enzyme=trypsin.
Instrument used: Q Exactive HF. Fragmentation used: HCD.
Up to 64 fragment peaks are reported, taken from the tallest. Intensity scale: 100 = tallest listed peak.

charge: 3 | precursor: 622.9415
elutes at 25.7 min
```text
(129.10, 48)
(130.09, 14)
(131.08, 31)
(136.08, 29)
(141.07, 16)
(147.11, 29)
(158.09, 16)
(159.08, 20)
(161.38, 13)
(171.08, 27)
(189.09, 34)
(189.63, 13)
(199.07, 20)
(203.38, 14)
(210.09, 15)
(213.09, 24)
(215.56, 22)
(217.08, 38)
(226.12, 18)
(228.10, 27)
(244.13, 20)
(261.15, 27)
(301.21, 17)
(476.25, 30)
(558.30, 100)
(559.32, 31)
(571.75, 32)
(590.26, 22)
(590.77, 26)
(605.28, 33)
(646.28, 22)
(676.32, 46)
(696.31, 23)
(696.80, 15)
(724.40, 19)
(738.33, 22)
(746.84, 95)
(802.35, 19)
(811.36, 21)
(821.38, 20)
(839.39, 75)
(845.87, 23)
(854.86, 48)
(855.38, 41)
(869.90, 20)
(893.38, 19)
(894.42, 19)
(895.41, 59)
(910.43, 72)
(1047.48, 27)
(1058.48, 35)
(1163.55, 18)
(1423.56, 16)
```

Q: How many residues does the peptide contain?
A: Residue count: 17.

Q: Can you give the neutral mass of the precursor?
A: The calculation (m/z − 1.00728) × 3 returns 1865.803 Da.

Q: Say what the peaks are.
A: 147.11 [y1], 261.15 [y2], 131.08 [y2^2+], 476.25 [y4], 605.28 [y5], 676.32 [y6], 839.39 [y7], 910.43 [y8], 1047.48 [y9], 696.31 [y12^2+], 746.84 [y13^2+], 811.36 [y14^2+], 854.86 [y15^2+], 159.08 [b2], 129.10 [y1-18], 130.09 [y1-17], 244.13 [y2-17], 821.38 [y7-18], 893.38 [y8-17], 738.33 [y13-17^2+], 802.35 [y14-18^2+], 845.87 [y15-18^2+], 141.07 [b2-18], 228.10 [b3-18], 171.08 [internal-TS-18], 189.09 [internal-TS], 199.07 [internal-SE-18], 217.08 [internal-SE], 136.08 [imm. Y]

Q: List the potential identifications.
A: GTSETTENHAYAENTNK, 99%

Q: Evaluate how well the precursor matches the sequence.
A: From the calculated m/z, 622.9415, an error of 0.0 ppm follows.

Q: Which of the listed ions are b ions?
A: b2.

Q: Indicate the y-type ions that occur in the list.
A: y1, y2, y4, y5, y6, y7, y8, y9, y12, y13, y14 and y15.

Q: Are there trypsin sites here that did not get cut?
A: Zero.